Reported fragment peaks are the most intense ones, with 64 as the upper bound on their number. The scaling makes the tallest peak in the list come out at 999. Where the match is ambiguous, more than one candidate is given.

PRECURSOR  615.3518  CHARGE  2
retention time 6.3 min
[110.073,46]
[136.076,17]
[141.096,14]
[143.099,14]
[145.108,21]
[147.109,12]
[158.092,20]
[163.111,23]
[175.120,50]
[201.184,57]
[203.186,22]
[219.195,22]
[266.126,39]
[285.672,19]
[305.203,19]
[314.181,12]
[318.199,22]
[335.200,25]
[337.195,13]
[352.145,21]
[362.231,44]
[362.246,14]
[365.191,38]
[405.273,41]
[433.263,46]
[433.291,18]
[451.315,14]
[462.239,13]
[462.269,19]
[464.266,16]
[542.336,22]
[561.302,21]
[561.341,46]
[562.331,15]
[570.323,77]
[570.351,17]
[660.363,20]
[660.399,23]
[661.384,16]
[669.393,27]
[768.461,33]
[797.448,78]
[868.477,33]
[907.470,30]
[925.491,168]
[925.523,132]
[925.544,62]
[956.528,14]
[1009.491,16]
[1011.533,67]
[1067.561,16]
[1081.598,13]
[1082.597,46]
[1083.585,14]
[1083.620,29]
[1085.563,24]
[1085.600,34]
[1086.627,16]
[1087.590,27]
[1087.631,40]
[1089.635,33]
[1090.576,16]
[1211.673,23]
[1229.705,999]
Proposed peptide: [+304.2054]-GAHVVMGVR, 0.99
Modifications: an iTRAQ 8-plex tag on the N-terminus
Elemental formula: C46[13C]7H92N17[15N]O13S
Precursor error: -10.3 ppm
Matched intensity: 53%
Backbone bonds with an ion: 7 of 8
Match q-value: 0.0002
What each peak is:
- imm(H), 110.07
- y1-NH3, 158.09
- y1, 175.12
- y3-NH3, 314.18
- b4^2, 335.20
- b1, 362.23
- a2, 405.27
- b2, 433.26
- y4, 462.24
- a3, 542.34
- b3, 570.32
- y6, 660.40
- b4, 669.39
- b5, 768.46
- y7, 797.45
- y8, 868.48
- b7, 956.53
- prec, 1229.71

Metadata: Sample: Arachis hypogaea. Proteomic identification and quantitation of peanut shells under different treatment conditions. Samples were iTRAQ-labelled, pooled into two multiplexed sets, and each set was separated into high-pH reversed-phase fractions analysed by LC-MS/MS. Conditions of this sample: run type: fraction series; material: shell; extract: high-pH reversed-phase peptide fraction; itraq channels: mixed treatment conditions. For digestion, trypsin was used. The mass spectrometer used for acquisition was TripleTOF 5600.